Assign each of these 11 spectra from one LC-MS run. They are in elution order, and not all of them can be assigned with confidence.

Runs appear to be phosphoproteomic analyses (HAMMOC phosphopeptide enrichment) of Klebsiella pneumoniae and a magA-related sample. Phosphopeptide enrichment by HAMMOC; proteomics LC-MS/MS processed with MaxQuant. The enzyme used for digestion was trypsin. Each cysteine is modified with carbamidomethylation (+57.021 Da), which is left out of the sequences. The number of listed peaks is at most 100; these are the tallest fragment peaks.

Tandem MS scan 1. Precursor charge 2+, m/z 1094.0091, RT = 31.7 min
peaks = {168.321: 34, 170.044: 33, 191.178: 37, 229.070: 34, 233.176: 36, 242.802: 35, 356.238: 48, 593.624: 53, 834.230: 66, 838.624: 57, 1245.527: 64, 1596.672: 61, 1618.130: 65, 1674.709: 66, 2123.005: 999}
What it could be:
#1 NRLEESEASNDQAPVQM(ox)PR - 0.60
Precursor neutral mass: 2186.004 Da
Peaks accounted for: y15 (1674.709) | b11 (1245.527) | a3 (356.238)

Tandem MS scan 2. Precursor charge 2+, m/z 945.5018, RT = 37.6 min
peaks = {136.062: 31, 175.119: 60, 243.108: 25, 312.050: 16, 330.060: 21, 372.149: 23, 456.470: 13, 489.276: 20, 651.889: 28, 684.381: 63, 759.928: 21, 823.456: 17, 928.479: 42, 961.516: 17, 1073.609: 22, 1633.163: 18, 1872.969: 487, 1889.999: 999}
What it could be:
#1 NQESELVIHRPNGQIR - 0.90
Calculated mass: 1888.9868 Da
Precursor mass error: +1.2 ppm
Matched intensity: 66%
Precursor neutral mass: 1888.989 Da
Residues whose order the peaks leave open: N1-Q2, S4-E5, L6-I8, H9-R10, P11-I15
Peaks accounted for: y1 (175.119) | y6 (684.381) | y8++ (489.276) | y11++ (651.889) | y13++ (759.928) | b2 (243.108) | b3 (372.149) | y7-NH3 (823.456) | y9-NH3 (1073.609) | parent (1889.999)

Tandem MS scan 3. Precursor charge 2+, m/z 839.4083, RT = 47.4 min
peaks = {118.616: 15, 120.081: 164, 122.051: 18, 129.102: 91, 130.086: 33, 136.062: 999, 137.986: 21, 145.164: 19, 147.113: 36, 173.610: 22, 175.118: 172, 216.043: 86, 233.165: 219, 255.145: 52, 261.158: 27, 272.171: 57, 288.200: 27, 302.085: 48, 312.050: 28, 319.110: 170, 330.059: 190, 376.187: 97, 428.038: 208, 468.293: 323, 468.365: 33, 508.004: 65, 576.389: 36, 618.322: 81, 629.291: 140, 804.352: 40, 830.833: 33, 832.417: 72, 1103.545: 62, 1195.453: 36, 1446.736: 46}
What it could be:
#1 FIDAQGDVVDSEINR - 0.90
Calculated mass: 1676.8006 Da
Precursor mass error: +0.9 ppm
Matched intensity: 24%
Precursor neutral mass: 1676.802 Da
Residues whose order the peaks leave open: F1-I2, A4-Q5, G6-V8, V9-D10, S11-N14
Peaks accounted for: y1 (175.118) | y5 (618.322) | y7 (832.417) | y10 (1103.545) | b2 (261.158) | b3 (376.187) | a2 (233.165) | Imm-F (120.081)

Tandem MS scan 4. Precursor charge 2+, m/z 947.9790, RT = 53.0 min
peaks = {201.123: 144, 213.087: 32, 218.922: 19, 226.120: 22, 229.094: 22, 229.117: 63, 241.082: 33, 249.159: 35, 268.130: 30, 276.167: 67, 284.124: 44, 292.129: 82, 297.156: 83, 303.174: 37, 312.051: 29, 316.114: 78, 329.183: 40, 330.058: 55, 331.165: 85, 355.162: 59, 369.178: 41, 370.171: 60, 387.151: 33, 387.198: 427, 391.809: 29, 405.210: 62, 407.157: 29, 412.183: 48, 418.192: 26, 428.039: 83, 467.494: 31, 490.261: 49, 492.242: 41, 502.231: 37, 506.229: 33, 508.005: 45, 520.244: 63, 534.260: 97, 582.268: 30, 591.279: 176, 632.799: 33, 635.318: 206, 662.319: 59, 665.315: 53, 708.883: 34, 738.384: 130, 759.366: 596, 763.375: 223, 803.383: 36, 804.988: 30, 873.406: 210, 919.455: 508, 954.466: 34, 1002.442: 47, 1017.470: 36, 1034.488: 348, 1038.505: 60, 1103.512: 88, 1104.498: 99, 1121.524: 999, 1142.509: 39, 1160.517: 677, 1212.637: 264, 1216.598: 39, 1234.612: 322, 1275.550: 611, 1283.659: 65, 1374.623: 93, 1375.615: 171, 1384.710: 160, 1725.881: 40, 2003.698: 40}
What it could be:
#1 DPAQVTAPPQTLADSLDR - 0.90
Calculated mass: 1893.9432 Da
Precursor mass error: +0.1 ppm
Matched intensity: 7%
Precursor neutral mass: 1893.943 Da
Residues whose order the peaks leave open: D1-P2, P8-D14, S15-R18
Peaks accounted for: y4 (490.261) | y11 (1212.637) | y12 (1283.659) | y13 (1384.710) | b2 (213.087) | b3 (284.124) | b4 (412.183)

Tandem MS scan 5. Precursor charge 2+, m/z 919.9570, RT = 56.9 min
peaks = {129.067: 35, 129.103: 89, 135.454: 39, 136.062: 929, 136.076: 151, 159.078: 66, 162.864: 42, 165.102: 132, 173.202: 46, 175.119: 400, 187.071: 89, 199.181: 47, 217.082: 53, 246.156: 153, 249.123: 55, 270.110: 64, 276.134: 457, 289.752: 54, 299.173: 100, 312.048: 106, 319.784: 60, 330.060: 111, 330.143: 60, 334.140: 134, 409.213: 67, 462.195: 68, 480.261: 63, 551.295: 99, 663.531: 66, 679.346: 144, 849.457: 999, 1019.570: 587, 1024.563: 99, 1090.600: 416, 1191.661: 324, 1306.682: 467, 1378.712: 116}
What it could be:
#1 GEFQADTAVAGLQAAYAR - 0.99
Calculated mass: 1837.8959 Da
Precursor mass error: +1.9 ppm
Matched intensity: 70%
Precursor neutral mass: 1837.899 Da
Residues whose order the peaks leave open: G1-E2, V9-A10, G11-L12
Peaks accounted for: y1 (175.119) | y2 (246.156) | y3 (409.213) | y4 (480.261) | y5 (551.295) | y6 (679.346) | y8 (849.457) | y10 (1019.570) | y11 (1090.600) | y12 (1191.661) | y13 (1306.682) | b2 (187.071) | b3 (334.140) | b4 (462.195) | a2 (159.078) | internal AG (129.067) | internal DT (217.082) | internal FQ (276.134) | internal GLQ (299.173) | Imm-Y (136.076)

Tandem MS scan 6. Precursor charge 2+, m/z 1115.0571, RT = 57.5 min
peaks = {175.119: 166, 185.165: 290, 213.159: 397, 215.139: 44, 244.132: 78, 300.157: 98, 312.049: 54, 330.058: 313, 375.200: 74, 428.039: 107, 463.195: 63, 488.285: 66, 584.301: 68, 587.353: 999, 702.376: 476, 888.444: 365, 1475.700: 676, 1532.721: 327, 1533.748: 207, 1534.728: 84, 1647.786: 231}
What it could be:
#1 LVLEGANGPTYPEADDVLAER - 0.90
Calculated mass: 2228.0961 Da
Precursor mass error: +1.6 ppm
Matched intensity: 76%
Precursor neutral mass: 2228.100 Da
Residues whose order the peaks leave open: L1-V2, L3-N7, P9-E13, A14-D15, A19-E20
Peaks accounted for: y1 (175.119) | y3 (375.200) | y4 (488.285) | y5 (587.353) | y6 (702.376) | y8 (888.444) | y13 (1475.700) | y14 (1532.721) | b2 (213.159) | a2 (185.165) | internal LEG (300.157)

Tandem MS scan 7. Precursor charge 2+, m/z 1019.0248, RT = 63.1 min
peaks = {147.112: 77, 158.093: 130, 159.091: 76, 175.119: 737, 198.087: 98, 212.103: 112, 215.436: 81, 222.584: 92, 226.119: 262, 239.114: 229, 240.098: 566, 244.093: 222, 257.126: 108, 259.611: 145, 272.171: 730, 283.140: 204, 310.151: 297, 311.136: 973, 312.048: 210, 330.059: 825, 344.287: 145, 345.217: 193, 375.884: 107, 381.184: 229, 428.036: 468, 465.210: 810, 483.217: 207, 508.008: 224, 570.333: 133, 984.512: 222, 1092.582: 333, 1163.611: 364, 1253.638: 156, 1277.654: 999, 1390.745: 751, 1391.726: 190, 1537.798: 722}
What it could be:
#1 QQAATFLNAGSAEEVVFVR - 0.90
Calculated mass: 2036.0327 Da
Precursor mass error: +1.1 ppm
Matched intensity: 53%
Precursor neutral mass: 2036.035 Da
Residues whose order the peaks leave open: A3-T5, G10-V18
Peaks accounted for: y1 (175.119) | y10 (1092.582) | y11 (1163.611) | y12 (1277.654) | y13 (1390.745) | y14 (1537.798) | b2 (257.126) | y1-NH3 (158.093) | b2-H2O (239.114) | b2-NH3 (240.098) | b3-H2O (310.151) | b3-NH3 (311.136) | b4-H2O (381.184) | b5-NH3 (483.217)

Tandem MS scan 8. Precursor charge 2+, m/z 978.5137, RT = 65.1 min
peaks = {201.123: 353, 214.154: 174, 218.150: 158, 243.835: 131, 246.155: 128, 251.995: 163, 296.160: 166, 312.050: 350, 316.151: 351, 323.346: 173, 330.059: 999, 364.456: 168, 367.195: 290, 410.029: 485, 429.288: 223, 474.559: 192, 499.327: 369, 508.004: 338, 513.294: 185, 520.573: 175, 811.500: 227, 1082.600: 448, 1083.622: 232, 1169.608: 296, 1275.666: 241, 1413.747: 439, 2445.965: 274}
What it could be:
#1 SLDINPFSPIGVDAQQVR - 0.90
Calculated mass: 1955.0112 Da
Precursor mass error: +0.8 ppm
Matched intensity: 24%
Precursor neutral mass: 1955.013 Da
Residues whose order the peaks leave open: S1-L2, I4-N5, P6-F7, P9-R18
Peaks accounted for: y10 (1082.600) | y11 (1169.608) | y13 (1413.747) | b2 (201.123) | b3 (316.151)

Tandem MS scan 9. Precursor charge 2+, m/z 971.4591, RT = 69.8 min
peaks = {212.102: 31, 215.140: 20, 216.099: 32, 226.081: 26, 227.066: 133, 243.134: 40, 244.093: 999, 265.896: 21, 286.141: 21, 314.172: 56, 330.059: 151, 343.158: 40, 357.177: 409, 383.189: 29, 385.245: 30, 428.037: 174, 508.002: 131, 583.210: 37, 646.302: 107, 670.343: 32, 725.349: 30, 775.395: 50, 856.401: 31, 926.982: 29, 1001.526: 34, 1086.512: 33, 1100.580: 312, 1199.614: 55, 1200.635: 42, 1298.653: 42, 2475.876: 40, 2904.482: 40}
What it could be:
#1 DQGDDIVINLASDEYFK - 0.90
Calculated mass: 1940.9004 Da
Precursor mass error: +1.7 ppm
Matched intensity: 41%
Precursor neutral mass: 1940.904 Da
Residues whose order the peaks leave open: D1-Q2, G3-I6, N9-K17
Peaks accounted for: y9 (1086.512) | y10 (1199.614) | y11 (1298.653) | b2 (244.093) | b8 (856.401) | b2-H2O (226.081) | b2-NH3 (227.066) | a2 (216.099)

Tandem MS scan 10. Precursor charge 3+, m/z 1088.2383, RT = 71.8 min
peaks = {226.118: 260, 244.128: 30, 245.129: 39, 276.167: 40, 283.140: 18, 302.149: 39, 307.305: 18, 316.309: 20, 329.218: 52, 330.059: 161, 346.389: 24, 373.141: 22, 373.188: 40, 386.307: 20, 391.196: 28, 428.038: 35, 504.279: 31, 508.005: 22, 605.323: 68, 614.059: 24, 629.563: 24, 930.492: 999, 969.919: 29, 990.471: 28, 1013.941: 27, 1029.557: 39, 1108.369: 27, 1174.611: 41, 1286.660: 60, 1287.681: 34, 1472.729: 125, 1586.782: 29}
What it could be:
#1 ATAIFPVGGATGEHLAALLADEQVPVETVETR - 0.85
Calculated mass: 3261.6881 Da
Precursor mass error: +1.5 ppm
Matched intensity: 69%
Precursor neutral mass: 3261.693 Da
Residues whose order the peaks leave open: A1-A3, I4-F5, P6-L19, A20-D21, E22-Q23, P25-E27, T28-E30, T31-R32
Peaks accounted for: y2 (276.167) | y5 (605.323) | y8 (930.492) | y9 (1029.557) | y11 (1286.660) | y13 (1472.729) | b3 (244.128) | b5 (504.279) | b3-H2O (226.118) | internal FP (245.129)

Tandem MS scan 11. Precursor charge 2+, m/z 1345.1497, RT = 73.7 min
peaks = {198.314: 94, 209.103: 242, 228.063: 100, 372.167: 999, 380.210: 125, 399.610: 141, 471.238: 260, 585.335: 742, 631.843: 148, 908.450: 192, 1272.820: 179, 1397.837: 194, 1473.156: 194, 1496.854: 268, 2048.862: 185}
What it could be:
#1 AHYVLMNVEAPQEAIDELETNFR - 0.60
Precursor neutral mass: 2688.285 Da
Peaks accounted for: y7 (908.450) | b2 (209.103) | b3 (372.167) | b4 (471.238)